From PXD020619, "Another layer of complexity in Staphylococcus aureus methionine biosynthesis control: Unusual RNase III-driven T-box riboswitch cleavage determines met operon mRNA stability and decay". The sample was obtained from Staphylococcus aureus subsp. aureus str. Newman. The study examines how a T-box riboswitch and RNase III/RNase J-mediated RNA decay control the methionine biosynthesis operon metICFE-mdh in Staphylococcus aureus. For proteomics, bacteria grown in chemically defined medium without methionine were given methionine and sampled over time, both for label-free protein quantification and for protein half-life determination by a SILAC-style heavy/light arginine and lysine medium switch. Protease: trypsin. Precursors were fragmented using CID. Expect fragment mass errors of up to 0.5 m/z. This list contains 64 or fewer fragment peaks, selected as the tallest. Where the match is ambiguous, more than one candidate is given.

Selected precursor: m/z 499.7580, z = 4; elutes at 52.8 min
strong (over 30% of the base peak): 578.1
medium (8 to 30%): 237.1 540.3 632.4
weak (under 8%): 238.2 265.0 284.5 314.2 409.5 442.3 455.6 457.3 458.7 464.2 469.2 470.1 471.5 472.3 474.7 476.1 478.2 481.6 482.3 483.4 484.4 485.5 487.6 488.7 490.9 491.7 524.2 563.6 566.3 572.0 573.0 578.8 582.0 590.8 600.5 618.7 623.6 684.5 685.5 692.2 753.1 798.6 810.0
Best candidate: TYINK[Label:13C(6)15N(2)]DQDIVDDYK[Label:13C(6)15N(2)]NK[Label:13C(6)15N(2)]
Assignment confidence: high, 95%
Also possible: none close
Species: Staphylococcus aureus
Order not shown by the fragments: N4-K16
Ions assigned: 237.1 is a2; 265.0 is b2; 540.3 is y13+++; 578.1 is y14+++; 632.4 is y15+++